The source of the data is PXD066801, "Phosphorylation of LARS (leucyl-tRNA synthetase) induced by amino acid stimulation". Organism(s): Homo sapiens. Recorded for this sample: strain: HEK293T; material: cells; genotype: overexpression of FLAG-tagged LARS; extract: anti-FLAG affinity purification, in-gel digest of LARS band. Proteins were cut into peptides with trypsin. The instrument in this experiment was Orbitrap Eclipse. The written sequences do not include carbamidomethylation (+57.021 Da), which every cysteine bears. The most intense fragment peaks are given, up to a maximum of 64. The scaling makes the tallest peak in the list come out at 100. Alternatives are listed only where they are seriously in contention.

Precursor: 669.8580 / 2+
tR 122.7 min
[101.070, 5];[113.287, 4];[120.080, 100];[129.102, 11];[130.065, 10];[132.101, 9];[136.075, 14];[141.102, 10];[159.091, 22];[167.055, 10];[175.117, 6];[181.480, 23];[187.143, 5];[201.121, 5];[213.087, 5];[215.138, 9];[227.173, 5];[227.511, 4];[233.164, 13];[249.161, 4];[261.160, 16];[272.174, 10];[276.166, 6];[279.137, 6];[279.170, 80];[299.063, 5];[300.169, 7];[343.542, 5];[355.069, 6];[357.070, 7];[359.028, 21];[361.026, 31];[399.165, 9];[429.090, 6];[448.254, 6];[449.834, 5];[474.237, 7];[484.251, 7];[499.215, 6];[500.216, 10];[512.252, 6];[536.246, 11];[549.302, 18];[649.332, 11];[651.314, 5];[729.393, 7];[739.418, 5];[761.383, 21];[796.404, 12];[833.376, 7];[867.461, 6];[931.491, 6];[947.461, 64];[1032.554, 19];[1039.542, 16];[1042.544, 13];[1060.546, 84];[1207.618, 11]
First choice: KVGYTPDWIFL - 99%
Modified residues: none | Elemental formula: C67H95N13O16 | Monoisotopic mass: 1337.7020 Da | Mass error: -0.4 ppm | Explained intensity: 62% | Observed mass: 1337.701 Da | Residues the ladder does not order: K1-Y4, P6-D7
Assigned peaks:
y1 +L 132.10
y2 +F 279.17
b4 448.25
b5 +T 549.30
b7 +PD 761.38
b8 +W 947.46
b8^2 474.24
b9 +I 1060.55
b10 +F 1207.62
y2-H2O 261.16
b9-H2O 1042.54
a9 1032.55
int PD 213.09
int WI-CO 272.17
int WI 300.17
int PDW 399.17
int TPDW 500.22
int PDWI 512.25
immonium F 120.08
immonium Y 136.08
immonium W 159.09